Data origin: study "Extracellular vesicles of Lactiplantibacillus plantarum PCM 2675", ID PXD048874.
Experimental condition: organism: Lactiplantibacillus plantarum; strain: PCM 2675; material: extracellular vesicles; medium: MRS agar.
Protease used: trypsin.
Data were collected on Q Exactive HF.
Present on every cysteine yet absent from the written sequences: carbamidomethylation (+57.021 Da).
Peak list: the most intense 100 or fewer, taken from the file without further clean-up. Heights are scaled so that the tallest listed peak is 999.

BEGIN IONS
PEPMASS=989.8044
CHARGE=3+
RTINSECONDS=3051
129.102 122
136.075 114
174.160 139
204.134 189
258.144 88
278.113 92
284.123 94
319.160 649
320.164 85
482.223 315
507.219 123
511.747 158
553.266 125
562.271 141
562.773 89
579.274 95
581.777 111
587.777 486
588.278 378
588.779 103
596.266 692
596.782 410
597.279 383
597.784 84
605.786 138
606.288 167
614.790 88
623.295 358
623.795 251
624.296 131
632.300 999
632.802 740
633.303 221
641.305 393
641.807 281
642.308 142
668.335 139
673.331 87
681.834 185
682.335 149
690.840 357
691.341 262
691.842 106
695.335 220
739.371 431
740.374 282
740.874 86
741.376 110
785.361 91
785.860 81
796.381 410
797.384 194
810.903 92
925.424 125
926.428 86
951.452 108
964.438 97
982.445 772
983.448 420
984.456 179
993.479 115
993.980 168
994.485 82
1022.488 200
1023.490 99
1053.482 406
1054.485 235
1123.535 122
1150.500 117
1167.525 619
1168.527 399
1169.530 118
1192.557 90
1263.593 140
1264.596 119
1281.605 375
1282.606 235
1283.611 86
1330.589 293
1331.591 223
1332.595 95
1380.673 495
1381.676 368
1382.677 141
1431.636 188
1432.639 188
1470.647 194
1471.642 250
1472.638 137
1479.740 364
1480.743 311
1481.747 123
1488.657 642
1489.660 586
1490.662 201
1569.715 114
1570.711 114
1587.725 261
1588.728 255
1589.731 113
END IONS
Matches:
1. TTTIHNAPDATSAVVGTYNAGETVNYN(+0.98)GK [secure, 99%]
Modified residues: deamidation on N27; Molecular formula: C126H195N35O48; Calculated mass: 2966.3894 Da; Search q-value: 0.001
Fragment assignments: 204.134 y(2), 319.160 y(3), 482.223 y(4), 596.266 y(5), 695.335 y(6), 796.381 y(7), 925.424 y(8), 982.445 y(9), 1053.482 y(10), 1167.525 y(11), 1330.589 y(12), 1431.636 y(13), 1488.657 y(14), 1587.725 y(15), 668.335 b(6), 739.371 b(7), 951.452 b(9), 1022.488 b(10), 511.747 b(10) 2+, 1123.535 b(11), 562.271 b(11) 2+, 605.786 b(12) 2+, 1281.605 b(13), 641.305 b(13) 2+, 1380.673 b(14), 690.840 b(14) 2+, 1479.740 b(15), 993.479 b(20) 2+, 129.102 y(1)-H2O, 964.438 y(9)-H2O, 1150.500 y(11)-NH3, 1470.647 y(14)-H2O, 1471.642 y(14)-NH3, 1569.715 y(15)-H2O, 785.361 y(15)-H2O 2+, 553.266 b(11)-H2O 2+, 1192.557 b(12)-H2O, 596.782 b(12)-H2O 2+, 1263.593 b(13)-H2O, 632.300 b(13)-H2O 2+, 681.834 b(14)-H2O 2+, 258.144 internal-SAV, 278.113 internal-YN, 284.123 internal-APD, 136.075 imm(Y), 320.164 y(3) 13C, 562.773 b(11) 2+ 13C, 597.279 b(12)-H2O 2+ 13C, 597.784 b(12)-H2O 2+ 13C2, 606.288 b(12) 2+ 13C, 632.802 b(13)-H2O 2+ 13C, 633.303 b(13)-H2O 2+ 13C2, 641.807 b(13) 2+ 13C, 642.308 b(13) 2+ 13C2, 682.335 b(14)-H2O 2+ 13C, 691.341 b(14) 2+ 13C, 691.842 b(14) 2+ 13C2, 740.374 b(7) 13C, 741.376 b(7) 13C2, 785.860 y(15)-H2O 2+ 13C, 797.384 y(7) 13C, 926.428 y(8) 13C, 983.448 y(9) 13C, 984.456 y(9) 13C2, 993.980 b(20) 2+ 13C, 994.485 b(20) 2+ 13C2, 1023.490 b(10) 13C, 1054.485 y(10) 13C, 1168.527 y(11) 13C, 1169.530 y(11) 13C2, 1264.596 b(13)-H2O 13C, 1282.606 b(13) 13C, 1283.611 b(13) 13C2, 1331.591 y(12) 13C, 1332.595 y(12) 13C2, 1381.676 b(14) 13C, 1382.677 b(14) 13C2, 1432.639 y(13) 13C, 1472.638 y(14)-NH3 13C, 1480.743 b(15) 13C, 1481.747 b(15) 13C2, 1489.660 y(14) 13C, 1490.662 y(14) 13C2, 1570.711 y(15)-H2O 13C, 1588.728 y(15) 13C, 1589.731 y(15) 13C2